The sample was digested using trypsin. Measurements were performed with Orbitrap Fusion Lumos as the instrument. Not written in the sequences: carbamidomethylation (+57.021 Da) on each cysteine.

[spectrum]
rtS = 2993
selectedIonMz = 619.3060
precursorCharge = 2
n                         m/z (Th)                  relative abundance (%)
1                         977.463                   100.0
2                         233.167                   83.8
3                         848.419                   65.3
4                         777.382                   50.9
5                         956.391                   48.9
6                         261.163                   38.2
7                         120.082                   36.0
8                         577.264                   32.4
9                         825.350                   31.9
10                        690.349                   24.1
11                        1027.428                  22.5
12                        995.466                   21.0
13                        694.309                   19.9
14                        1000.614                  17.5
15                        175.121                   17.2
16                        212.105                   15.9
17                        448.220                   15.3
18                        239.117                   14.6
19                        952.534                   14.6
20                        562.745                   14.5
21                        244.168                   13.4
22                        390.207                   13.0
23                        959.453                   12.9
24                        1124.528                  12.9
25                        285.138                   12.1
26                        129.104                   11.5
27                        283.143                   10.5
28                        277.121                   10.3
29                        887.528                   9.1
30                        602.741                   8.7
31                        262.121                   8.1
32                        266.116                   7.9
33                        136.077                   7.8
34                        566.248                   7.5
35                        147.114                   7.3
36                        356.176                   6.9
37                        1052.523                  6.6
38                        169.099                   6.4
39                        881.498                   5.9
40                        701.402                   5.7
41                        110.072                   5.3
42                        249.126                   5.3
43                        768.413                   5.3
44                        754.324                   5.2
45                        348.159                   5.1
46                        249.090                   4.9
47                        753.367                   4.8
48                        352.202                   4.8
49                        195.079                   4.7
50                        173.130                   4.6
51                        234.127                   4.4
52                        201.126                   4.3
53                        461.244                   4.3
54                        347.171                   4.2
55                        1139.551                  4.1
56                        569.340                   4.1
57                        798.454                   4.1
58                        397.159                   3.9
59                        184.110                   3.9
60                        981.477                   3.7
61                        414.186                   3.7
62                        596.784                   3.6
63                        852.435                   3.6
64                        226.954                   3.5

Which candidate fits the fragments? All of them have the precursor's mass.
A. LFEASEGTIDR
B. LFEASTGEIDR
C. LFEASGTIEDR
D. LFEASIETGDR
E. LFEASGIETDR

D
Per candidate, the matched b and y ions number 9 for A, 9 for B, 9 for C, 12 for D and 9 for E.

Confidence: 0.99
Fragment matches: 120.082 is immonium F, 173.130 is SI-CO internal, 175.121 is y(1), 201.126 is SI internal, 233.167 is a(2), 249.126 is FE-CO internal, 261.163 is b(2), 277.121 is FE internal, 347.171 is y(3), 348.159 is FEA internal, 390.207 is b(3), 448.220 is y(4), 461.244 is b(4), 577.264 is y(5), 690.349 is y(6), 777.382 is y(7), 848.419 is y(8), 959.453 is y(9)-H2O, 977.463 is y(9), 1124.528 is y(10)
Another precursor seems to contribute: NPAMMQEMMR (2+, m/z 619.76): 212.105 is b(2), 283.143 is b(3), 414.186 is b(4), 566.248 is y(4), 694.309 is y(5), 825.350 is y(6), 956.391 is y(7), 1027.428 is y(8)